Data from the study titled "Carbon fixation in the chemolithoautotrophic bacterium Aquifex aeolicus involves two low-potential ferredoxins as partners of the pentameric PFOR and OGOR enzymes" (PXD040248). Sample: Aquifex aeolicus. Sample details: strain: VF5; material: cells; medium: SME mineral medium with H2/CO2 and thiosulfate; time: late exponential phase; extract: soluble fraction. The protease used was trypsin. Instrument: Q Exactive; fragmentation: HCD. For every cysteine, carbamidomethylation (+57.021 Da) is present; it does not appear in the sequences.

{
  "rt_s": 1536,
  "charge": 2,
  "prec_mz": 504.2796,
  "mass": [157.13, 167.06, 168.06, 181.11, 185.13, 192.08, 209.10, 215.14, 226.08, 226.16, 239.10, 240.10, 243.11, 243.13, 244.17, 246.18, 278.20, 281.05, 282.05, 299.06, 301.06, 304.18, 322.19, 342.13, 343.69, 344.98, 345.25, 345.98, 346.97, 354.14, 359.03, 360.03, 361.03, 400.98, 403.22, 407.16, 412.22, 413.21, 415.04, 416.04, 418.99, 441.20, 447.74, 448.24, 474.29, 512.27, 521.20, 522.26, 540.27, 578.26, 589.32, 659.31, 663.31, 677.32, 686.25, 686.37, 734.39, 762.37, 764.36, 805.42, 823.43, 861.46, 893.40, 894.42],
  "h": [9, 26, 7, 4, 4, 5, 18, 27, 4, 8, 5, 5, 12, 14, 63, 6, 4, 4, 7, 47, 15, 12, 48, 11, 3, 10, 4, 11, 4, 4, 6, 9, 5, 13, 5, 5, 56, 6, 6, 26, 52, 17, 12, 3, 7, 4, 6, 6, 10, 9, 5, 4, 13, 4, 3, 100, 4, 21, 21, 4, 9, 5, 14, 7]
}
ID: IAHPDEVVK
Confidence: confident
Formula: C45H74N12O14; Calculated mass: 1006.5447 Da; Precursor error: -0.1 ppm; Share of listed intensity explained: 41%; Source protein: 3-isopropylmalate dehydratase large subunit (leuC, O67078); Position in protein: 417-425; Protein's organism: Aquifex aeolicus; Observed mass: 1006.545 Da; Residues the ladder does not order: V8-K9
Fragment matches:
- 157.13: a2
- 185.13: b2
- 246.18: y2
- 304.18: b3-H2O
- 322.19: b3
- 342.13: int. PDE
- 343.69: y6++
- 345.25: y3
- 403.22: y7-H2O++
- 412.22: y7++
- 441.20: int. PDEV
- 447.74: y8++
- 474.29: y4
- 540.27: int. PDEVV
- 589.32: y5
- 663.31: b6
- 686.37: y6
- 734.39: a7
- 762.37: b7
- 805.42: y7-H2O
- 823.43: y7